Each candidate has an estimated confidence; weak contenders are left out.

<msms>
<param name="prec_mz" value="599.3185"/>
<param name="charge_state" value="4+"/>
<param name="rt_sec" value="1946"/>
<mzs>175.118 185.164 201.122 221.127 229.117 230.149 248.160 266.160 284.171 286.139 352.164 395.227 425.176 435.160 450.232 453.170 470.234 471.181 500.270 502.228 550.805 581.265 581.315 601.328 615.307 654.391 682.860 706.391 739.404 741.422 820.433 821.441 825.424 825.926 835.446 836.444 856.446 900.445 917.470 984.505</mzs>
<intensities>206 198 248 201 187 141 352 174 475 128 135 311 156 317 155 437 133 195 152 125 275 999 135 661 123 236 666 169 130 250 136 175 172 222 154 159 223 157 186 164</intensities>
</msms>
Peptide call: QFKDIIGDIYTAEVHHVRPR - 90%
Mods: none | Chemical formula: C108H168N32O30 | Monoisotopic mass: 2393.2604 Da | Explained intensity: 33% | Backbone bonds with an ion: 6 of 19 | Source protein: Transcription termination/antitermination protein NusA (nusA, A5FJF8) | Measured neutral mass: 2393.245 Da | Order not fixed by the main ion series: Q1-I6, G7-D8, A12-P19
Fragment matches: 682.860 [y11++], 601.328 [y10++], 550.805 [y9++], 825.926 [y14++ M+1], 175.118 [y1+], 917.470 [b8+], 825.424 [y14++], 900.445 [b8-NH3+], 450.232 [b8-H2O++], 739.404 [y12++], 286.139 [internal IGD], 502.228 [b4-NH3+], 615.307 [b5-NH3+]

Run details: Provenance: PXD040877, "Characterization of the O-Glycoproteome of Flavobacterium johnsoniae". The sample analysed here came from Flavobacterium johnsoniae UW101. Digest: trypsin. Instrument = Orbitrap Fusion Lumos.